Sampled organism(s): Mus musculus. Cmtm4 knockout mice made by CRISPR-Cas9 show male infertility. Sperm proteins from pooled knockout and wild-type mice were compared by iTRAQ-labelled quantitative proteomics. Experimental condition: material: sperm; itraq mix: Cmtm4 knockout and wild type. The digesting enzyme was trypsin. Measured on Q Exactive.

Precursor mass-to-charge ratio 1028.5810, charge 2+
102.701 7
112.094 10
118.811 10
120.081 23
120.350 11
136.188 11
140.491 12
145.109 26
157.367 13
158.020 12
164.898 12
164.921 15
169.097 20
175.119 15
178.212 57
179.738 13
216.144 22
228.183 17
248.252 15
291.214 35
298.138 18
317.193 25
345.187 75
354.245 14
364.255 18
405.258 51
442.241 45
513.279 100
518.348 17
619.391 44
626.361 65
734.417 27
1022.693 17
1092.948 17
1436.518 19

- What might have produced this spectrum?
  (+144.10)-AEPALLAAQEALDTLNK(+144.10), 0.99

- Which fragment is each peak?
  145.109 → intact tag
169.097 → internal PA
216.144 → b1
291.214 → y1
298.138 → internal EPA
317.193 → a2
345.187 → b2
405.258 → y2
442.241 → b3
513.279 → b4
518.348 → y3
619.391 → y4
626.361 → b5
734.417 → y5

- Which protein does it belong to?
  Dynein axonemal heavy chain 17 (Dnah17, Q69Z23), residues 3113 to 3129.